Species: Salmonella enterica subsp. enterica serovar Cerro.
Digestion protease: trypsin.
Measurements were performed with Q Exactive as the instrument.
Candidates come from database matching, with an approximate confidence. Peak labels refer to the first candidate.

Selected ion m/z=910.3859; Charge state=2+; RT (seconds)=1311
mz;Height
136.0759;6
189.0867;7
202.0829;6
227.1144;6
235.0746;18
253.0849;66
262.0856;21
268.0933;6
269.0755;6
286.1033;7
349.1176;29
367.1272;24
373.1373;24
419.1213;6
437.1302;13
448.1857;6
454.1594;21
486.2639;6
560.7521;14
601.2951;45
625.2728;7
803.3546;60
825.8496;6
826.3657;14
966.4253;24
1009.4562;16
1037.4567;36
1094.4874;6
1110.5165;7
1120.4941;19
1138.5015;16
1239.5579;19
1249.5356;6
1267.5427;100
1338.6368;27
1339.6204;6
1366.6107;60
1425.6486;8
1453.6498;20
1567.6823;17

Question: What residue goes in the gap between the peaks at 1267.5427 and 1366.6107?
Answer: The distance between the peaks is 99.0680, which fits the residue mass of valine (V), 99.0684.

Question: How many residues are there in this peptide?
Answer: Residue count: 16.

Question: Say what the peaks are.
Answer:
- y2, 253.0849
- y3, 367.1272
- y4, 454.1594
- b4, 486.2639
- b5, 601.2951
- b7, 803.3546
- b8, 966.4253
- b9, 1037.4567
- b10, 1138.5015
- b11, 1267.5427
- b12, 1366.6107
- b13, 1453.6498
- b14, 1567.6823
- y2-CH4SO, 189.0867
- y2-H2O, 235.0746
- y3-H2O, 349.1176
- y4-NH3, 437.1302
- b2-NH3, 227.1144
- b10-H2O, 1120.4941
- b10-H2O++, 560.7521
- b11-H2O, 1249.5356
- b11-H2O++, 625.2728
- a9, 1009.4562
- a13, 1425.6486
- internal SN, 202.0829
- internal NM[Oxidation], 262.0856
- internal VSNM[Oxidation], 448.1857
- imm Y, 136.0759

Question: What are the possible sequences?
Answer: SRIEDSDYATEVSNM[Oxidation]S
Assignment confidence: 0.99
Runners-up: none in contention

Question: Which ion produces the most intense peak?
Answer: m/z 1267.5427 represents b11, namely the first 11 residues (SRIEDSDYATE), charge 1+.

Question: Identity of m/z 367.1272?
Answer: m/z 367.1272 is due to y3, that is, the last 3 residues (NMS), charge 1+.

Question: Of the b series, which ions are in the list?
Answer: b4, b5, b7, b8, b9, b10, b11, b12, b13 and b14.

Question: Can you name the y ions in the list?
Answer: y2, y3 and y4.